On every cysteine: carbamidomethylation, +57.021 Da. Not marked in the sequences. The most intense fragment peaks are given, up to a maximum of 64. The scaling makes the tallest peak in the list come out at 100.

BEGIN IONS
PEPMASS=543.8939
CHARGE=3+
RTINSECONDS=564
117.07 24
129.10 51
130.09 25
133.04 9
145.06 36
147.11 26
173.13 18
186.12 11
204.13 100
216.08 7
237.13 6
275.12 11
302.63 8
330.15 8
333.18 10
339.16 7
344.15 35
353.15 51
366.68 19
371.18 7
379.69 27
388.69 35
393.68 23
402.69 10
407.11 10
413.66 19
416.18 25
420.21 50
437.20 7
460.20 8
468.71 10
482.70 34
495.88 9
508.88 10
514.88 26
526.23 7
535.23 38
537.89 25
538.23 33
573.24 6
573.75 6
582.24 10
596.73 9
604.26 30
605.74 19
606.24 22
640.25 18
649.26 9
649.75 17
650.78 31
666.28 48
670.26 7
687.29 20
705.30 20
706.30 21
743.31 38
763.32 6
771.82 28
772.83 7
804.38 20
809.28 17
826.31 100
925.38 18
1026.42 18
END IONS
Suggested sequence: SGGQHHTVCMDSEGK
P(correct): 0.99
Mods: only the fixed ones
Molecular formula: C63H100N22O25S2
Explained intensity: 83%
Bond coverage: 13 of 14
Protein match: Regulator of chromosome condensation (RCC1, P18754)
Protein's organism: Homo sapiens
Interpreted peaks: [(117.07, "a2"), (129.10, "y1-H2O"), (130.09, "y1-NH3"), (133.04, "imm C(cam)"), (145.06, "b2"), (147.11, "y1"), (186.12, "y2-H2O"), (204.13, "y2"), (275.12, "internal-HH"), (302.63, "b6 2+"), (333.18, "y3"), (344.15, "b7-H2O 2+"), (353.15, "b7 2+"), (393.68, "b8-H2O 2+"), (402.69, "b8 2+"), (407.11, "internal-CMD"), (413.66, "y7 2+"), (420.21, "y4"), (460.20, "internal-GQHH"), (482.70, "b9 2+"), (495.88, "y13 3+"), (514.88, "y14 3+"), (535.23, "y5"), (537.89, "precursor-H2O 3+"), (538.23, "precursor-NH3 3+"), (573.24, "y10-H2O 2+"), (573.75, "y10-H2O 2+ M+1"), (582.24, "y10 2+"), (596.73, "b11-H2O 2+"), (604.26, "b6"), (605.74, "b11 2+"), (606.24, "b11 2+ M+1"), (640.25, "b12-H2O 2+"), (649.26, "b12 2+"), (650.78, "y11 2+"), (666.28, "y6"), (687.29, "b7-H2O"), (705.30, "b7"), (743.31, "y13 2+"), (763.32, "y14-NH3 2+"), (771.82, "y14 2+"), (804.38, "b8"), (809.28, "y7-NH3"), (826.31, "y7"), (925.38, "y8"), (1026.42, "y9")]

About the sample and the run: The specimen is from Homo sapiens. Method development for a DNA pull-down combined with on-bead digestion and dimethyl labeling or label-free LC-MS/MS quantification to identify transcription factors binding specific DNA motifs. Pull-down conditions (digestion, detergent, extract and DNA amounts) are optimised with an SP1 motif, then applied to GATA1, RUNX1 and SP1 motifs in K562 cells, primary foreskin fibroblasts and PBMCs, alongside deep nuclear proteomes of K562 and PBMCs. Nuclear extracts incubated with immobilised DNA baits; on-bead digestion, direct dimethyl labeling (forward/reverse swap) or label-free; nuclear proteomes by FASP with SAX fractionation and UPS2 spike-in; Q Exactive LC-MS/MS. Fragmented using HCD.